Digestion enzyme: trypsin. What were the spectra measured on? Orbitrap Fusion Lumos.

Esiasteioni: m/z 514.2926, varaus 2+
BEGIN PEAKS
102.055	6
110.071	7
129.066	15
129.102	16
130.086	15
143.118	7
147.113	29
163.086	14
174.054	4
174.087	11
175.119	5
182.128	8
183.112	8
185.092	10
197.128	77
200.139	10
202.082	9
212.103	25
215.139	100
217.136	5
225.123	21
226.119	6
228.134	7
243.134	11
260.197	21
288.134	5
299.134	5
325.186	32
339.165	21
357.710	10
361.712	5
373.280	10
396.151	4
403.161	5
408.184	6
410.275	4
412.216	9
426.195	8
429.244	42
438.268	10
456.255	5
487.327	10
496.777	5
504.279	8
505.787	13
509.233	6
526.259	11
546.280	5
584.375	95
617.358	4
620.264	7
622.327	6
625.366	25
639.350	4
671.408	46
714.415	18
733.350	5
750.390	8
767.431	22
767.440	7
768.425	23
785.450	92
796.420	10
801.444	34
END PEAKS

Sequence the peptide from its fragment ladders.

The uncharged mass of the precursor at m/z 514.2926 (2+) is 1026.571 Da.

With water plus a proton (19.018) as the starting point, the y ladder from the C-terminus reads:
y1 147.113: +128.095 = K
y2 260.197: +113.084 = L/I
y3 373.280: +113.083 = L/I
y4 487.327: +114.047 = N
y5 584.375: +97.048 = P
y6 671.408: +87.033 = S
y7 785.450: +114.042 = N
Interval from the last y ion to the full peptide (MH+): 242.13 = perhaps E + L/I, or K + N (order unknown)

Result: {242.13}NSPNLLK, incomplete where a mass is shown. Leu and Ile weigh the same, so both are written L.

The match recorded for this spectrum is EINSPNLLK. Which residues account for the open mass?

Gap 242.13 -> EI (242.127)
Peptide mass: 1026.571 Da (calculated).

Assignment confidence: 99%
Ion assignments: 102.055: a1 | 129.102: y1-H2O | 130.086: y1-NH3 | 147.113: y1 | 174.087: int. NS-CO | 185.092: int. SP | 202.082: int. NS | 212.103: int. PN | 215.139: a2 | 225.123: b2-H2O | 243.134: b2 | 260.197: y2 | 299.134: int. NSP | 325.186: int. PNL | 339.165: b3-H2O | 373.280: y3 | 426.195: b4-H2O | 438.268: int. PNLL | 487.327: y4 | 584.375: y5 | 671.408: y6 | 767.440: y7-H2O | 768.425: y7-NH3 | 785.450: y7
Apparently also in the isolation window: QVSPIESLR, 2+, precursor 514.79. Ions: 175.119: y1 | 228.134: b2 | 412.216: b4 | 504.279: y4 | 617.358: y5 | 714.415: y6 | 801.444: y7